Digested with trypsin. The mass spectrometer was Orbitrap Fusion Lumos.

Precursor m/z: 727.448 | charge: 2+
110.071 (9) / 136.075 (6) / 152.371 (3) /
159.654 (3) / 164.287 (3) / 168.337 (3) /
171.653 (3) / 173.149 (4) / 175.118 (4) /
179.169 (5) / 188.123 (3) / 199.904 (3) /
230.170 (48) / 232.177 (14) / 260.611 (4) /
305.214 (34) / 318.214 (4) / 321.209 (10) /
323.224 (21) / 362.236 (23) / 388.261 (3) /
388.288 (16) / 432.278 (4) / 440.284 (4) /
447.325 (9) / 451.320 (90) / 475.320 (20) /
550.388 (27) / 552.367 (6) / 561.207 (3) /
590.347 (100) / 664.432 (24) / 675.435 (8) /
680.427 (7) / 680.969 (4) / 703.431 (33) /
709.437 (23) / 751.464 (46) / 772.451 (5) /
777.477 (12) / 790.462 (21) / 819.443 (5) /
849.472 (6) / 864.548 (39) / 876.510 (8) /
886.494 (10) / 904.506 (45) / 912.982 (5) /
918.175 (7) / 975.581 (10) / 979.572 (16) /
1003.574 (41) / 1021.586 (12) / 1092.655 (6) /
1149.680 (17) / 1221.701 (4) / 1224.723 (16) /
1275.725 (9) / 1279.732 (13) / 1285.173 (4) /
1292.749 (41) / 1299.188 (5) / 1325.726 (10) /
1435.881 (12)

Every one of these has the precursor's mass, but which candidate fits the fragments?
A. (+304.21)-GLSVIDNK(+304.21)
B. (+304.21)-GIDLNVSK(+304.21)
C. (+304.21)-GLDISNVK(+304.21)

C. The number of matched b and y ions is 6 for A, 10 for B and 14 for C.

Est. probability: 99%
Peak identities: 451.320 y1; 550.388 y2; 664.432 y3; 751.464 y4; 864.548 y5; 979.572 y6; 1092.655 y7; 362.236 b1; 475.320 b2; 590.347 b3; 703.431 b4; 790.462 b5; 904.506 b6; 1003.574 b7; 772.451 b5-H2O; 886.494 b6-H2O; 447.325 a2; 675.435 a4; 876.510 a6; 975.581 a7; 305.214 whole tag